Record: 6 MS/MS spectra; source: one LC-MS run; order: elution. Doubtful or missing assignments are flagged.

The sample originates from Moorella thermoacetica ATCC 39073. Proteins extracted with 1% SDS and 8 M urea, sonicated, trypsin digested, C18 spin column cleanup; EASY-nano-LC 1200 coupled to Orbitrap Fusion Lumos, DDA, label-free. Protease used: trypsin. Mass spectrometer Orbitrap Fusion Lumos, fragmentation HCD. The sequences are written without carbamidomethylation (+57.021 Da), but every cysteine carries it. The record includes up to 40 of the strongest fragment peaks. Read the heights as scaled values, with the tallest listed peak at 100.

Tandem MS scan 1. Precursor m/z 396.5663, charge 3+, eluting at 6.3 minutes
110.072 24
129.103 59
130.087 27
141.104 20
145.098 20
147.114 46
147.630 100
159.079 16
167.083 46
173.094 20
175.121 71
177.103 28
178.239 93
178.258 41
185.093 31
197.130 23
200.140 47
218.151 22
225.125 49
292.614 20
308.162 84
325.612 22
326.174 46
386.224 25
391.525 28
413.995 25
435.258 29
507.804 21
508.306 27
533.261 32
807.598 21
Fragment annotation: -
Best candidate: unassigned

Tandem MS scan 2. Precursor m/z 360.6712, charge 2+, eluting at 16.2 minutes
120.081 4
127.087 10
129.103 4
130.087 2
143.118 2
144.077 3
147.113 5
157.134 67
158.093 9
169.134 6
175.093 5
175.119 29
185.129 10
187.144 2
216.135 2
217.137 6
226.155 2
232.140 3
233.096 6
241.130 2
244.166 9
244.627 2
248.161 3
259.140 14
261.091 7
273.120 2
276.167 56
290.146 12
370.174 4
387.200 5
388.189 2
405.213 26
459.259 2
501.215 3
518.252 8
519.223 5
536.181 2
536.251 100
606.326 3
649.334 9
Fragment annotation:
ion	m/z
y5+	518.252
y1+	147.113
a2+	175.093
y1-H2O+	129.103
y1-NH3+	130.087
Best candidate: AMAADNK (less likely, 30%); else something unlisted (more likely than not, 70%)

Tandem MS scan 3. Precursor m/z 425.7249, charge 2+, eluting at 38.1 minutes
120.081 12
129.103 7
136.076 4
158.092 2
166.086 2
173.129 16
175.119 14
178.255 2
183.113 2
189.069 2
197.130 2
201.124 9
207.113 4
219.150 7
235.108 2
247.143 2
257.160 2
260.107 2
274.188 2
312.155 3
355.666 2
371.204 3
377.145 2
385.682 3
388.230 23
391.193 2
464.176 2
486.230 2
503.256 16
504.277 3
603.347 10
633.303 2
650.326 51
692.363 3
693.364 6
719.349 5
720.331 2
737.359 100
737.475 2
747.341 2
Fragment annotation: -
Best candidate: no reliable match

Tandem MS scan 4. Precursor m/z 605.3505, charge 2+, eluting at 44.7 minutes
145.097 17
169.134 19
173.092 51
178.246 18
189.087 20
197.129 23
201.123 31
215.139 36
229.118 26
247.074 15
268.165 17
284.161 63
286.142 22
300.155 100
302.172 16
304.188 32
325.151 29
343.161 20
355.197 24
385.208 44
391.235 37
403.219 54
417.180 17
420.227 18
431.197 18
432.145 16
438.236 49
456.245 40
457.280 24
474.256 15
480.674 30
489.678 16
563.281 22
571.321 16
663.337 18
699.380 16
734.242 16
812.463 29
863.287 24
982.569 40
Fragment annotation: -
Best candidate: no peptide assigned
Some peaks fit a peptide that may have been co-isolated: VEGLLQNPVNK, 2+, precursor 605.84. Ions: b2+ 229.118, b3+ 286.142, y4+ 457.280, y5+ 571.321, y6+ 699.380, y7+ 812.463, y9+ 982.569

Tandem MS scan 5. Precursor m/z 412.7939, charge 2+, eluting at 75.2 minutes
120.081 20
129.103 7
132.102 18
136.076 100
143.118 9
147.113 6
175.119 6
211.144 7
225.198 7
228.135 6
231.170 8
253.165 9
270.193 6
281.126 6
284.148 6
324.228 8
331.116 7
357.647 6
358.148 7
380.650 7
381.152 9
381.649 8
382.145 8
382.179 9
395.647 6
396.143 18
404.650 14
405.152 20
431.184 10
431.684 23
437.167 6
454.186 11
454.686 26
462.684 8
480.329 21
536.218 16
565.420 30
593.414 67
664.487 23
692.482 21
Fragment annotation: -
Best candidate: none found

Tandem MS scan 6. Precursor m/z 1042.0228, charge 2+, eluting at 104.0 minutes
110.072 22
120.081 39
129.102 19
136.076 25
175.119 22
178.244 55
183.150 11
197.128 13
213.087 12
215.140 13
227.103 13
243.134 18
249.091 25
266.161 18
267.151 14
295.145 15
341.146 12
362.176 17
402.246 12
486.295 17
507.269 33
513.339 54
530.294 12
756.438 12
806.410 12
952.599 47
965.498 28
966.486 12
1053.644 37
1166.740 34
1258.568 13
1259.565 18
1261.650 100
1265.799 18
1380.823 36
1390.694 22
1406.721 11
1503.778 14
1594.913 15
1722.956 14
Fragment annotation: -
Best candidate: none found